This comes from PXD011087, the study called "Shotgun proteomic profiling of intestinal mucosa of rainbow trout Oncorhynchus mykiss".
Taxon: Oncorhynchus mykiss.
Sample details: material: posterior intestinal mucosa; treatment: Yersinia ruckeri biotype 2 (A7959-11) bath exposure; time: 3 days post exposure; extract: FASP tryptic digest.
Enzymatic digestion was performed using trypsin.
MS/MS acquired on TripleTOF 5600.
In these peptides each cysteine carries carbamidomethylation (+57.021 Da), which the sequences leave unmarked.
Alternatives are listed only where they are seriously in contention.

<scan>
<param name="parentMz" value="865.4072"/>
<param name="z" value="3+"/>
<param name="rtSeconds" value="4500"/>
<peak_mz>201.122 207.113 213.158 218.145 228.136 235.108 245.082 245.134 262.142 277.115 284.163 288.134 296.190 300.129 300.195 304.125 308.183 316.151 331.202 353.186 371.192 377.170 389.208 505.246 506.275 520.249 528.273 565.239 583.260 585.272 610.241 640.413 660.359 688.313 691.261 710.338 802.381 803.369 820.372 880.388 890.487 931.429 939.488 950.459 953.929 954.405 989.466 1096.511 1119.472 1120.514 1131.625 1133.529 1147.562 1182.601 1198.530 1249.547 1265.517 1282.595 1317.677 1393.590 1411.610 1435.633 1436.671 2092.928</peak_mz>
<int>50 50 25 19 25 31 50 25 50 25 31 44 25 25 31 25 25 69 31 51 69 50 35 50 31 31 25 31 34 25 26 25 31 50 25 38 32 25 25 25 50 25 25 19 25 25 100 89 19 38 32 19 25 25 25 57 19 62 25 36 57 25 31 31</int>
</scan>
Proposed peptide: STLSLVSFANYEWFEEWKDDK - very high, 99%
Modifications: none | Calculated mass: 2593.2013 Da | Precursor error: -0.6 ppm | Explained intensity: 31% | Bonds covered: 10 of 20 | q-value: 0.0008 | Neutral mass: 2593.200 Da | Order taken from the database: S1-S4, V6-S7, A9-Y11, F14-E15, E16-K18, D20-K21
Matched peaks:
262.142	y2
284.163	b3-H2O
300.195	int. SLV
371.192	b4-H2O
377.170	y3
389.208	b4
802.381	y6-H2O
803.369	y6-NH3
820.372	y6
880.388	y13++
931.429	y7-H2O
953.929	y14++
1096.511	y8
1282.595	y9
1393.590	y10-H2O
1411.610	y10
2092.928	y16